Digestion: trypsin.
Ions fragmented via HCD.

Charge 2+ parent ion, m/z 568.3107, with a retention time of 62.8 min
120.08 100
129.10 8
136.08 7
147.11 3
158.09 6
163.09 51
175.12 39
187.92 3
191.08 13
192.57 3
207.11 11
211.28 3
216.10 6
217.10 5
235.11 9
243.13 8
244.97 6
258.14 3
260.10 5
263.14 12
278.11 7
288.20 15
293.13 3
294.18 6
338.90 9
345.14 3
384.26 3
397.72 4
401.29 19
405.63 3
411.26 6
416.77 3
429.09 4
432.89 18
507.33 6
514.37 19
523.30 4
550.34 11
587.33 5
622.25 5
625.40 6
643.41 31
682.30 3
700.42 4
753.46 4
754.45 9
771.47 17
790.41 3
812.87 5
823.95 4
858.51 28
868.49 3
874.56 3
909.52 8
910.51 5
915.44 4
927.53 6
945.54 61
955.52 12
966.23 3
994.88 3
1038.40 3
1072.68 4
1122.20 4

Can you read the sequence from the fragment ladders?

The precursor's neutral mass is 1134.607 Da, given m/z 568.3107 and charge 2+.

y series, C-terminal residue first, counted from water plus a proton (19.018):
y1 175.12: +156.10 = R
y2 288.20: +113.08 = L/I
y3 401.29: +113.09 = L/I
y4 514.37: +113.08 = L/I
y5 643.41: +129.04 = E
y6 771.47: +128.06 = Q
y7 858.51: +87.04 = S
y8 945.54: +87.03 = S
From: last y ion; to: whole peptide (MH+); difference: 190.07 = F with the terminal +43.01

Take a proton (1.007) as the start and read the b series from the N-terminus:
b1 191.08: +190.07 = F with the terminal +43.01
b2 278.11: +87.03 = S
b? 622.25: +344.14 = an unread stretch

Match: (carb)-FSSQELILR, calculated mass 1134.603 Da. The masses do not tell L from I, so that choice is not read from the ladders.

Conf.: very high
Annotation: 120.08 -> immonium F | 158.09 -> y1-17 | 163.09 -> a1 | 175.12 -> y1 | 191.08 -> b1 | 216.10 -> internal SQ | 243.13 -> internal EL | 260.10 -> b2-18 | 278.11 -> b2 | 288.20 -> y2 | 345.14 -> internal SQE | 384.26 -> y3-17 | 401.29 -> y3 | 514.37 -> y4 | 622.25 -> b5 | 625.40 -> y5-18 | 643.41 -> y5 | 753.46 -> y6-18 | 754.45 -> y6-17 | 771.47 -> y6 | 858.51 -> y7 | 927.53 -> y8-18 | 945.54 -> y8